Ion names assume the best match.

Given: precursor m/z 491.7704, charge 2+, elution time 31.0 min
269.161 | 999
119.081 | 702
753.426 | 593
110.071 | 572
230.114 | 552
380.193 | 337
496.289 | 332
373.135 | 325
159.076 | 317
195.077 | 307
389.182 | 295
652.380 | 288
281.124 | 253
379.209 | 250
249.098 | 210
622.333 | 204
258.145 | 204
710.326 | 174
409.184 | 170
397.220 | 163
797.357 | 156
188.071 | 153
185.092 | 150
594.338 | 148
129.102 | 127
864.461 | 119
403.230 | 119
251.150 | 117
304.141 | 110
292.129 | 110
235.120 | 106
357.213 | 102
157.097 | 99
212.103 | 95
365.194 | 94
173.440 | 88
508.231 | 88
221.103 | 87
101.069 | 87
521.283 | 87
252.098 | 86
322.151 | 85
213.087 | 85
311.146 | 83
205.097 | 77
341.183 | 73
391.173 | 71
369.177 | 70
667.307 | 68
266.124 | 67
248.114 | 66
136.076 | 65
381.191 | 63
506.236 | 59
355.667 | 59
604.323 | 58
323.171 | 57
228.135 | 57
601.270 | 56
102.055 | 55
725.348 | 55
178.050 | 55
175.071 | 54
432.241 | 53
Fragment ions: {"H immonium": 110.07, "b2-H2O": 212.10, "b2-NH3": 213.09, "b2": 230.11, "y2-H2O": 251.15, "int(TGV)": 258.15, "y2": 269.16, "int(TGVV)": 357.21, "int(VQH)": 365.19, "y3-H2O": 379.21, "y3-NH3": 380.19, "y3": 397.22, "y8-H2O^2": 432.24, "y4": 496.29, "y6": 652.38, "y7": 753.43, "y8-NH3": 864.46}
Assignment: TQTGVVQHL (very high)
Mass error: +1.9 ppm | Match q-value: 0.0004 | Organism: Homo sapiens | Measured neutral mass: 981.526 Da

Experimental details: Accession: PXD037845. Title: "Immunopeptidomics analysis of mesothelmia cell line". Sample origin: Homo sapiens. The experiment did not involve protease digestion of the sample. Instrument = Orbitrap Fusion.